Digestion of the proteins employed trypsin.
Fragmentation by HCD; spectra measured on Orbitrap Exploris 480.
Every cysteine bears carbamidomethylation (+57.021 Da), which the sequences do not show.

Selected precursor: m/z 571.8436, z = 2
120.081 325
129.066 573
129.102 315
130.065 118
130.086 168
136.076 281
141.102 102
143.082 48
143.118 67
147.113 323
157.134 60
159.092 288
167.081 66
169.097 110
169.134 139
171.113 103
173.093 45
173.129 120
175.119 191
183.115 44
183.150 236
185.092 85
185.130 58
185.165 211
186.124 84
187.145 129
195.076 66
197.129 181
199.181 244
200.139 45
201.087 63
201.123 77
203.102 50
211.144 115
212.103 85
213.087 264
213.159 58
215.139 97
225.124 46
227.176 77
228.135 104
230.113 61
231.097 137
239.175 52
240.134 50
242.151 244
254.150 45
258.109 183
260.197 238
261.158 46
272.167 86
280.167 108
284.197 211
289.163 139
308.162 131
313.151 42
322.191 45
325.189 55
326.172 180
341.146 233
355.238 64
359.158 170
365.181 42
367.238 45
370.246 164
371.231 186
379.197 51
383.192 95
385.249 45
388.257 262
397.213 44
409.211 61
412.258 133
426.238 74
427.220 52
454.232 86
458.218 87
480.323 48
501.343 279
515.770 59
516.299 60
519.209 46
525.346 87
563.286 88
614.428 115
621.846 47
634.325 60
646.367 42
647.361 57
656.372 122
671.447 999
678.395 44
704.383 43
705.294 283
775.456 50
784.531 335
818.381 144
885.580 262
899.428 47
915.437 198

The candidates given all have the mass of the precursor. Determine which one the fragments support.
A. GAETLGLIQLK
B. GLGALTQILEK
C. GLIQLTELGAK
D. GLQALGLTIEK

Answer: A
Count the b and y ions that match: 11 for A, 4 for B, 6 for C and 2 for D.

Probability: 0.99
Peaks accounted for: y1 (147.113) | y2 (260.197) | y3 (388.257) | y4 (501.343) | y5 (614.428) | y6 (671.447) | y7 (784.531) | y8 (885.580) | b2 (129.066) | b3 (258.109) | b4 (359.158) | y1-H2O (129.102) | y1-NH3 (130.086) | y3-H2O (370.246) | y3-NH3 (371.231) | b4-H2O (341.146) | b5-H2O (454.232) | a3 (230.113) | internal LGL (284.197) | internal GLIQ (412.258)